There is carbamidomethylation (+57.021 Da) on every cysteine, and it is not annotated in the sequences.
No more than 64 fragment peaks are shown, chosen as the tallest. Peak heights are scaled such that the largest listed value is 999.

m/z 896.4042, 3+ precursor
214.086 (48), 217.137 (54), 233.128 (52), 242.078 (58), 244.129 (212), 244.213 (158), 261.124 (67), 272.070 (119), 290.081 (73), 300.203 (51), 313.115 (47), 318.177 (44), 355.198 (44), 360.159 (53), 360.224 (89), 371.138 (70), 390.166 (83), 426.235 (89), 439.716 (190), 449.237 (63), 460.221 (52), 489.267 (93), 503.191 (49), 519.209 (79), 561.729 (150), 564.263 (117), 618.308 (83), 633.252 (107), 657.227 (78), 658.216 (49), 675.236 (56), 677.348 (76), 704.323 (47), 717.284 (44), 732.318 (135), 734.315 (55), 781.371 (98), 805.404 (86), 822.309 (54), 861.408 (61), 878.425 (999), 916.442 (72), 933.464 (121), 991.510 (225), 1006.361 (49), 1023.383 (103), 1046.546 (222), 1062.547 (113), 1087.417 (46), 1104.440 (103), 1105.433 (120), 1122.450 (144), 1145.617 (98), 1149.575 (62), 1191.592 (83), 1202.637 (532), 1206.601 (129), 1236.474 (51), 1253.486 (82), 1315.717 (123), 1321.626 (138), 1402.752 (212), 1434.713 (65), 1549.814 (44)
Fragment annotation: 360.224 (y3 +NVK), 489.267 (y4 +E), 618.308 (y5 +E), 781.371 (y6 +Y), 878.425 (y7 +P), 439.716 (y7(2+)), 991.510 (y8 +L), 1062.547 (y9 +A), 1149.575 (y10 +S), 1206.601 (y11 +G), 1321.626 (y12 +D), 1434.713 (y13 +I), 290.081 (b2 +EC), 675.236 (b6), 822.309 (b7 +F), 1023.383 (b9 +SN), 1122.450 (b10 +V), 1253.486 (b11 +M), 272.070 (b2-H2O), 371.138 (b3-H2O), 657.227 (b6-H2O), 658.216 (b6-NH3), 1006.361 (b9-NH3), 1104.440 (b10-H2O), 1105.433 (b10-NH3), 1236.474 (b11-NH3), 233.128 (int. PY-CO), 261.124 (int. PY), 360.159 (int. MID), 390.166 (int. PYE), 519.209 (int. PYEE), 633.252 (int. PYEEN), 732.318 (int. PYEENV)
Possible sequences:
* ECVDNGFSNVMIDGSALPYEENVK (99%)
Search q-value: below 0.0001
Protein's organism: Entamoeba histolytica
Observed mass: 2686.191 Da
Stretches of unproven order: E1-C2, V3-G6, S8-N9, N22-K24
Probable second peptide in the scan: TAAFSIGVLQQIDTNSK, charge 2, m/z 896.98; its peaks: 244.129 (b3), 449.237 (y4), 564.263 (y5), 677.348 (y6), 805.404 (y7), 933.464 (y8), 1046.546 (y9), 1145.617 (y10), 1202.637 (y11), 1315.717 (y12), 1402.752 (y13), 1549.814 (y14)

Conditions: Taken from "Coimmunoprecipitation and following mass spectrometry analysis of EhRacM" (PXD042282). Biological source: Entamoeba histolytica HM-1:IMSS. Conditions of this sample: strain: HM-1:IMSS; material: trophozoites; genotype: empty vector (pEhEx-HA mock); treatment: DSP crosslinking; medium: BIS medium; extract: anti-HA co-immunoprecipitation eluate. Protease: trypsin. The experiment used Orbitrap Fusion Lumos as its mass spectrometer.